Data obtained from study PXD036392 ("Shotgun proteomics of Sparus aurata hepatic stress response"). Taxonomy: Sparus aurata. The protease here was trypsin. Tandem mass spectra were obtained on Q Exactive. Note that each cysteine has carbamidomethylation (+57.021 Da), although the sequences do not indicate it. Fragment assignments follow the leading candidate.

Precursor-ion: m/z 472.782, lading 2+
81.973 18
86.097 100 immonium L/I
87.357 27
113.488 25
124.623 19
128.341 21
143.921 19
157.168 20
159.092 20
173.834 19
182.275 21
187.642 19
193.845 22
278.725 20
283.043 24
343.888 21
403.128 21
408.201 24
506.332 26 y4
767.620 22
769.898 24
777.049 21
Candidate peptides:
1. [-17.0265]-QAKQVFLK (confidence 60%)
Measured neutral mass: 943.549 Da